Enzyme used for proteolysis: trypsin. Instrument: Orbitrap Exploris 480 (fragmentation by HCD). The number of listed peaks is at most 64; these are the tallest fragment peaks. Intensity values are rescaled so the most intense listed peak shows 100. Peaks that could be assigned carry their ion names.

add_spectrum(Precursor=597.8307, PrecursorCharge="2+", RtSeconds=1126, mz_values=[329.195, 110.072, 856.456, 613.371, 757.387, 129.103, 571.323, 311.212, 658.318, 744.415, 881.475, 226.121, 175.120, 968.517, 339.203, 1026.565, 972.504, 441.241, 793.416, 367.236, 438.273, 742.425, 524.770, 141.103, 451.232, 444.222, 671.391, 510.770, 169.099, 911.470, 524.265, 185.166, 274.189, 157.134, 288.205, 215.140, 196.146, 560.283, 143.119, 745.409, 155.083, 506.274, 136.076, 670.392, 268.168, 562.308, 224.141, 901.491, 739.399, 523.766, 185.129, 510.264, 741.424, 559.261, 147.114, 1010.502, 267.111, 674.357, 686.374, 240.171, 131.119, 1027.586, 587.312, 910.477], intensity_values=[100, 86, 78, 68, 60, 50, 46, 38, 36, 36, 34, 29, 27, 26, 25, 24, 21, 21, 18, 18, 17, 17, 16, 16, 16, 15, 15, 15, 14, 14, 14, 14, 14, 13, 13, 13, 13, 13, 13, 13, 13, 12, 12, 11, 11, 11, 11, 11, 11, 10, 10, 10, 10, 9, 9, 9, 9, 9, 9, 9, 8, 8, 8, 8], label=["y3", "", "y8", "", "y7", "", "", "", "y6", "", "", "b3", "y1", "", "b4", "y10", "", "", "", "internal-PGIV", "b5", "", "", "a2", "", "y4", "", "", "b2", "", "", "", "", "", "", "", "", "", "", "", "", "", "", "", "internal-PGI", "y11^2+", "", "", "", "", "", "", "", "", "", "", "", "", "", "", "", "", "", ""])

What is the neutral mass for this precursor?
1193.647 Da, found by subtracting 1.00728 from the m/z and multiplying the difference by 2.

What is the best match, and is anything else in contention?
#1 APGIVVVDDPGR (99%)

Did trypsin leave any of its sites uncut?
None were missed.

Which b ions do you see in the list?
b2, b3, b4 and b5.